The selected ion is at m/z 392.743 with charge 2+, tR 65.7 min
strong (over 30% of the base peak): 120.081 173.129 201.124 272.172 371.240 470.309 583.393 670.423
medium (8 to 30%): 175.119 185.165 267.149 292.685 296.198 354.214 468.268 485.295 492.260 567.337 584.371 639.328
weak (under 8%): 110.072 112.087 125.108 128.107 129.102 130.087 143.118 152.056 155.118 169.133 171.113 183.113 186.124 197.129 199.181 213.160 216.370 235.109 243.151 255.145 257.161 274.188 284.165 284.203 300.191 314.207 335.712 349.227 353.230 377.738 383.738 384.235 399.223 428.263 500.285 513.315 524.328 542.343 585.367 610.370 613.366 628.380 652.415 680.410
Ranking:
1. [Carbamyl]-AKKAAPR (45%)
2. NKKAAPR (25%)
The evidence is split between these peptides.
Observed mass: 783.471 Da
Assignments (best match):
y1 175.119
y2 272.172
y5 542.343
b3 371.240
b5 513.315
b5²⁺ 257.161
b6 610.370
y2-NH3 255.145
b3-H2O 353.230
b3-NH3 354.214
precursor-H2O²⁺ 383.738
precursor-NH3²⁺ 384.235
imm. R-NH3 112.087

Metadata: The sample was prepared from Mus musculus. Recorded for this sample: genotype: wild type; health: healthy. For digestion, trypsin was used. Acquisition details: instrument Q Exactive HF-X, fragmentation HCD.